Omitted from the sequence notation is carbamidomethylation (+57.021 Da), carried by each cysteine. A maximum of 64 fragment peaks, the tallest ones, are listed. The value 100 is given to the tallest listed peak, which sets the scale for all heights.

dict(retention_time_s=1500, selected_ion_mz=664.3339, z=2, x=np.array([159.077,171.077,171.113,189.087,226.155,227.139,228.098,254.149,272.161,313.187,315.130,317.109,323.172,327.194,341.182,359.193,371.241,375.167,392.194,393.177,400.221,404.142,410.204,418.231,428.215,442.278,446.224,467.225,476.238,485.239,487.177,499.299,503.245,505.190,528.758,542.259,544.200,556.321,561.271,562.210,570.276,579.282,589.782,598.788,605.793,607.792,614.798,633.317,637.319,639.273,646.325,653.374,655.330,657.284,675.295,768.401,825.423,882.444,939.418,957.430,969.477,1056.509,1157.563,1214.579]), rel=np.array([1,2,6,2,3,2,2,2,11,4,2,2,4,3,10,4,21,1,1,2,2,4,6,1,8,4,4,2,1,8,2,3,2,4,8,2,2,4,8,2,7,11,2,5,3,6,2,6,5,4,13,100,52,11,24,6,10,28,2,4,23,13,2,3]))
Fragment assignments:
y3	371.24
y4	442.28
y5	499.30
y6	556.32
y7	653.37
y7^2+	327.19
y8	768.40
y9	825.42
y10	882.44
y11	969.48
y11^2+	485.24
y12	1056.51
y12^2+	528.76
y13	1157.56
y13^2+	579.28
y14	1214.58
y14^2+	607.79
b2	171.11
b3	272.16
b4	359.19
b5	446.22
b6	503.25
b8	675.30
b12	957.43
b14^2+	605.79
y11-H2O^2+	476.24
y13-H2O^2+	570.28
y14-H2O^2+	598.79
b3-H2O	254.15
b4-H2O	341.18
b5-H2O	428.22
b7-H2O	542.26
b8-H2O	657.28
b12-H2O	939.42
a5	418.23
parent-H2O^2+	655.33
int(GT)	159.08
int(TS-H2O)	171.08
int(TS)	189.09
int(SGGD)	317.11
Candidates:
1. LGTSSGGDPGGAPRV	0.99
Elemental formula: C54H90N18O21
Monoisotopic mass: 1326.6528 Da
Cleavages seen: 13 of 14

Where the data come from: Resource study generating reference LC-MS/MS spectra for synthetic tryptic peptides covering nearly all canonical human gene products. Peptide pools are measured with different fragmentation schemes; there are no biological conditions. Sample details: run type: standard. The fragments were produced by HCD. Sample: chemically synthesised peptides.